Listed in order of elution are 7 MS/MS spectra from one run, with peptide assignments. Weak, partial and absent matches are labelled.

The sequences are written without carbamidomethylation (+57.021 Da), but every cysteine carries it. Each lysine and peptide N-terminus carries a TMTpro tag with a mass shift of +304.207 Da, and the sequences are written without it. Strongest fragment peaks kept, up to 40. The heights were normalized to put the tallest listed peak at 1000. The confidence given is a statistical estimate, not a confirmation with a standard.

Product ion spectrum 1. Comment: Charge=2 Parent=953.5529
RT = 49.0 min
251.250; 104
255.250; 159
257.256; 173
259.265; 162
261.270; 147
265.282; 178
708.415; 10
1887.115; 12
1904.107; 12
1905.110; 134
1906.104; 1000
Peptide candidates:
1. KTSASDEGAK (0.60)
Fragment matches: precursor at 1906.104, y4 at 708.415

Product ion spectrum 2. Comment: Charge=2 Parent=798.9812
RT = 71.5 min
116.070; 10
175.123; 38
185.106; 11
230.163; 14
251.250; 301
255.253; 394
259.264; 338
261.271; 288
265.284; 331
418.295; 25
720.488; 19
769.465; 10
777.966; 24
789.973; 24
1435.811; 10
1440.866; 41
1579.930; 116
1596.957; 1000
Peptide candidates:
1. LNTEDIKR (0.60)
Fragment matches: precursor at 1596.957, b1 at 418.295, precursor-H2O++ at 789.973

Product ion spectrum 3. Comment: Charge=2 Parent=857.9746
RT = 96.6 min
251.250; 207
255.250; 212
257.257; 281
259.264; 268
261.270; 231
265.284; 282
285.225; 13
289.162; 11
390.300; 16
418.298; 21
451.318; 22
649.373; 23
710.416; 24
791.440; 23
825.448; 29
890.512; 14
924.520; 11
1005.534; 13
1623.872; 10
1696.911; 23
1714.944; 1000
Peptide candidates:
1. IACAAVDCVK (0.90)
Fragment matches: precursor at 1714.944, y4 at 825.448, y3 at 710.416, b5 at 791.440, b3 at 649.373, y1 at 451.318, b1 at 418.298, a1 at 390.300, b6 at 890.512, b7 at 1005.534, y5 at 924.520

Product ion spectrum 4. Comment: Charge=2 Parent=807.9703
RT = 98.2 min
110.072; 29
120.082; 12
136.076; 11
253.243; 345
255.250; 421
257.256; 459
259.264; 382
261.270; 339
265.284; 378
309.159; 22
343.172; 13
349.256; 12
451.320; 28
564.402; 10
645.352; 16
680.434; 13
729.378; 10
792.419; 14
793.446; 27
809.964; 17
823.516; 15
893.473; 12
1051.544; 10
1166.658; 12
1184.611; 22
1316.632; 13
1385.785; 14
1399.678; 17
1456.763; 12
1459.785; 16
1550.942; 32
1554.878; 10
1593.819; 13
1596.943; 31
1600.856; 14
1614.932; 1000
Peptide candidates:
1. GGPEFTSALK (0.90)
Protein's organism: Cricetulus griseus
Fragment matches: precursor at 1614.932, y1 at 451.320, b4 at 645.352, y5 at 823.516, b5 at 792.419, F immonium at 120.082, b6 at 893.473, y2 at 564.402, b8 at 1051.544

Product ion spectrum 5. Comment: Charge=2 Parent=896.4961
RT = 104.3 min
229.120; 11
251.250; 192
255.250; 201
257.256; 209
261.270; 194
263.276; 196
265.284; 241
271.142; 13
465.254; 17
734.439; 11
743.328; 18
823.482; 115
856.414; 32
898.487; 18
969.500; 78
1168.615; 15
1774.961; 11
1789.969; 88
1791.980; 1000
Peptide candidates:
1. CYDLIPTSSK (0.90)
Fragment matches: precursor at 1791.980, y5 at 823.482, b5 at 969.500, b4 at 856.414, b3 at 743.328

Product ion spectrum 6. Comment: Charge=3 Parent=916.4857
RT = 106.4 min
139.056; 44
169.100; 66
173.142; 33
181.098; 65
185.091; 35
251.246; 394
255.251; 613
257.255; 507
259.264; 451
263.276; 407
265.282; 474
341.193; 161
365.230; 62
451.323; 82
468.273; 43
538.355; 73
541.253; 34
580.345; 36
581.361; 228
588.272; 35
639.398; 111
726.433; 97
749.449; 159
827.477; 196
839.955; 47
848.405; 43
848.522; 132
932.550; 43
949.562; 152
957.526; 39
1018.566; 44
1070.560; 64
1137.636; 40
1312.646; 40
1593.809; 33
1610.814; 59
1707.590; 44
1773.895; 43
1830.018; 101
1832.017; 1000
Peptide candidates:
1. YIPAVTSTPTVNENETSTSK (0.99)
Fragment matches: b2 at 581.361, y5 at 827.477, b4 at 749.449, b6 at 949.562, b5 at 848.522, y3 at 639.398, y4 at 726.433, y1 at 451.323, y2 at 538.355, y7 at 1070.560, y12 at 1610.814, b1 at 468.273, b8 at 1137.636, y12-NH3 at 1593.809

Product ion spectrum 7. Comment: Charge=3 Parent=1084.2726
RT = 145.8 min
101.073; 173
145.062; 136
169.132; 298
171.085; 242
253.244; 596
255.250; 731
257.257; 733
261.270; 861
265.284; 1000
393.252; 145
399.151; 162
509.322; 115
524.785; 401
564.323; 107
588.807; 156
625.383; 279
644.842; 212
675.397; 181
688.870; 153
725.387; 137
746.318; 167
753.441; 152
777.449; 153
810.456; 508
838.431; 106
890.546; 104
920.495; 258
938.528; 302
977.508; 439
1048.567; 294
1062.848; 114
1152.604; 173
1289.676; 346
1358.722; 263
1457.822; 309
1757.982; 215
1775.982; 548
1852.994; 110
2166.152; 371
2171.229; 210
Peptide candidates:
1. GDVVTGSGAQLSVPVQALTDLQGQSSK (0.90)
Fragment matches: y14 at 1775.982, y5 at 810.456, b8 at 977.508, y6 at 938.528, b9 at 1048.567, y3 at 625.383, b12-H2O at 1358.722, b7 at 920.495, y14-H2O at 1757.982, b4 at 675.397, y4 at 753.441, b17-H2O at 1852.994

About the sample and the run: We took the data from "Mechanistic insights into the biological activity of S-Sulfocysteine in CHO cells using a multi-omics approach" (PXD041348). The material is from Cricetulus griseus. Digestion: trypsin. MS/MS acquired on timsTOF Pro.